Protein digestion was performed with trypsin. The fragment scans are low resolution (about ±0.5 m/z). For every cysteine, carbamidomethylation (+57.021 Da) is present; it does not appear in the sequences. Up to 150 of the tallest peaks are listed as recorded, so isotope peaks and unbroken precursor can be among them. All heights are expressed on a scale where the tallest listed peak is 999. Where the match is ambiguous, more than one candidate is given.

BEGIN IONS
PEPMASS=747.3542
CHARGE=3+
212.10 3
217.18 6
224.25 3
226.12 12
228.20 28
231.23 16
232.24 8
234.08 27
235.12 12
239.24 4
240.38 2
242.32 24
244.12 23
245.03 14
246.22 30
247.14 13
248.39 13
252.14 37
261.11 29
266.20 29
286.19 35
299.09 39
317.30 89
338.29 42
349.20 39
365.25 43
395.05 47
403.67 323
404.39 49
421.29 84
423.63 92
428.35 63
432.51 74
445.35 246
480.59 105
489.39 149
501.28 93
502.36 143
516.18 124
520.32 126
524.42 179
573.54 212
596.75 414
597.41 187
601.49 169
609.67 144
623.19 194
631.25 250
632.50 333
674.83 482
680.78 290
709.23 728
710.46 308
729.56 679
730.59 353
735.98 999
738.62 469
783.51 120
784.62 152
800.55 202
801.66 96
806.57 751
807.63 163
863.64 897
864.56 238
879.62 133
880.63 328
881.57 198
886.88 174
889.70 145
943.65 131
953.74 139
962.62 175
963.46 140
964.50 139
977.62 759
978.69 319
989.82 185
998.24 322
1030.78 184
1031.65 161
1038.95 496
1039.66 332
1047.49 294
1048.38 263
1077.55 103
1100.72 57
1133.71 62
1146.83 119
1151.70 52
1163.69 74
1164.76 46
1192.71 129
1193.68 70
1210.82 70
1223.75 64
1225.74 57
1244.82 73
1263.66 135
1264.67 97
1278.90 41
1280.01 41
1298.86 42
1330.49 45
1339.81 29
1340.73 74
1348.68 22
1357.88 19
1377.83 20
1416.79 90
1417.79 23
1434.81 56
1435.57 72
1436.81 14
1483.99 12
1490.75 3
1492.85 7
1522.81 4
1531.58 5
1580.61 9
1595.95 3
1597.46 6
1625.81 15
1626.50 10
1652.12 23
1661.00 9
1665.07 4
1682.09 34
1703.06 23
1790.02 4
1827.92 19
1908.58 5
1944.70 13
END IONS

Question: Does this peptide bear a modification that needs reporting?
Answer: None.

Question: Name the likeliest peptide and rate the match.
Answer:
  VTHISMMYNDANGPTYQAVK | 99%

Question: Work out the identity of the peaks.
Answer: y8 at 863.64 | y9 at 977.62 | y7 at 806.57 | y6 or b13-18^2+ at 709.23 | b10^2+ at 596.75 | b11^2+ at 632.50 | y7^2+ at 403.67 | b18^2+ at 998.24 | y9 iso1 at 978.69 | b19^2+ at 1047.49 | y4 at 445.35 | y8 iso1 at 864.56 | y11-18^2+ at 573.54 | b7 at 800.55 | b17^2+ at 962.62 | y7 iso1 at 807.63 | y9^2+ at 489.39 | b16-18^2+ at 889.70 | b17-18^2+ at 953.74 | b11 at 1263.66 | b10 at 1192.71 | b5-18 at 520.32 | b9 at 1077.55 | b11 iso1 at 1264.67 | b7 iso1 at 801.66 | y3 at 317.30 | y8^2+ at 432.51 | y11 at 1163.69 | b10 iso1 at 1193.68 | y4-17 at 428.35 | b13 at 1434.81 | y11 iso1 at 1164.76 | b3 at 338.29 | y2 at 246.22 | y2-18 at 228.20 | y15 at 1703.06 | b12 at 1377.83

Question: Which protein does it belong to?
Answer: Uncharacterized protein (NWMN_0585, A0A0H3KET4), residues 100 to 119.